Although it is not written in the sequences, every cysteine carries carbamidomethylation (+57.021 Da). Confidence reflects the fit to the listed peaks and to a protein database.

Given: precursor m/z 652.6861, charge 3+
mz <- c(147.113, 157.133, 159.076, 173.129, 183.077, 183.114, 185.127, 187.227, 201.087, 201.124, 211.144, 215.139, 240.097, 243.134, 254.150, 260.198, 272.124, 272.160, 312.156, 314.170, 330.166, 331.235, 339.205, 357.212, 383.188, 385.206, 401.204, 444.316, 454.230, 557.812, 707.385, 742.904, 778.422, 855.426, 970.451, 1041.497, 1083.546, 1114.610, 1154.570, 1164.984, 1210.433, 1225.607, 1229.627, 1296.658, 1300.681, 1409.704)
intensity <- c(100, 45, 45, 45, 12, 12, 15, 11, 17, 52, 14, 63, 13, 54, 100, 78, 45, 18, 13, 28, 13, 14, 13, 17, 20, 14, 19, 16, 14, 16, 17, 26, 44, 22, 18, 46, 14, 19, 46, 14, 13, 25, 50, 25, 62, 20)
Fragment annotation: 254.150 (b3-H2O), 147.113 (y1), 260.198 (y2), 215.139 (internal LE-CO), 1300.681 (y12), 243.134 (internal LE), 201.124 (internal SL), 1229.627 (y11), 157.133 (internal AI-CO), 159.076 (b2), 272.124 (internal EAA), 173.129 (internal SL-CO), 778.422 (y15(2+)), 314.170 (internal LEA), 742.904 (y14(2+)), 383.188 (b4-H2O), 1114.610 (y10), 401.204 (b4), 272.160 (b3), 707.385 (y13(2+)), 201.087 (internal EA), 444.316 (y4), 557.812 (y10(2+)), 185.127 (internal AI), 331.235 (y3), 454.230 (b5-H2O), 385.206 (internal LEAA), 330.166 (internal SLE), 312.156 (internal SLE-H2O), 183.077 (internal EA-H2O), 183.114 (internal SL-H2O)
Proposed peptides:
1. ASLEAAIADAEQRGELAIK	high, 99%
Modifications: none; Monoisotopic mass: 1955.0324 Da; Precursor error: +2.1 ppm; Bond coverage: 12 of 18; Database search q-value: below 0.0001; Neutral mass: 1955.036 Da; Order not fixed by the main ion series: A1-S2, A10-E15

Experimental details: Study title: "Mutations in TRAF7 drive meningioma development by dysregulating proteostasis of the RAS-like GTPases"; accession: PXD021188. Origin (species): Homo sapiens. Tryptic digests of meningeal cells; about 3 µg peptides on an Ultimate 3000 RSLCnano with in-house C18 column and 140 min gradient, coupled to a Q Exactive HF; data-dependent top-16 acquisition, positive mode, HCD. Protease for the digest: trypsin. The instrument in this experiment was Q Exactive HF.